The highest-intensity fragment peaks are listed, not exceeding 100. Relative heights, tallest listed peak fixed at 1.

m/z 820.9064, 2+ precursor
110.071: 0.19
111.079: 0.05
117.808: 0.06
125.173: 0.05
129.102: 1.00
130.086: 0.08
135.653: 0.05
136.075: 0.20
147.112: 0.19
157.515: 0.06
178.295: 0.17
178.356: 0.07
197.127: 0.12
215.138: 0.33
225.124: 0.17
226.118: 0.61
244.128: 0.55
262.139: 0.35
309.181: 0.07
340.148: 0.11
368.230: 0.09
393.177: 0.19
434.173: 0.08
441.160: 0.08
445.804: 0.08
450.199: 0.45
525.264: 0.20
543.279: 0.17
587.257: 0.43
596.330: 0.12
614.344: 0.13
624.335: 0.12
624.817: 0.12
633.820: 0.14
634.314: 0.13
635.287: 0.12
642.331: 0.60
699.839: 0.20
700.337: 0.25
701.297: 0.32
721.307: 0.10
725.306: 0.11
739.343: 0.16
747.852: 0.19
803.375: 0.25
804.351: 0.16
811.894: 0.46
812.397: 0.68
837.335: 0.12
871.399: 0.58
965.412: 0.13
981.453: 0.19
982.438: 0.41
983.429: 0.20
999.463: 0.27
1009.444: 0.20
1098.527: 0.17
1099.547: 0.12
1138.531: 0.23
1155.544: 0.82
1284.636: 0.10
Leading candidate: ELDKGVQGLNHGMDK (high, 99%)
Modified residues: none
Mass error: -0.3 ppm
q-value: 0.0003
Marked peaks: 110.071 = imm(H); 129.102 = y1-H2O; 130.086 = y1-NH3; 147.112 = y1; 215.138 = a2; 225.124 = b2-H2O; 244.128 = y2-H2O; 262.139 = y2; 340.148 = b3-H2O; 393.177 = y3; 450.199 = y4; 525.264 = b5-H2O; 543.279 = b5; 587.257 = y5; 624.335 = b6-H2O; 624.817 = b12++; 633.820 = y12-NH3++; 642.331 = y12++; 699.839 = y13++; 700.337 = y13++ 13C; 701.297 = y6; 739.343 = b14-NH3++; 747.852 = b14++; 811.894 = precursor-H2O++; 812.397 = precursor-NH3++; 871.399 = y8; 981.453 = y9-H2O; 982.438 = y9-NH3; 999.463 = y9; 1098.527 = y10; 1138.531 = y11-NH3; 1155.544 = y11

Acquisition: Cleavage enzyme: trypsin. Measured on Q Exactive.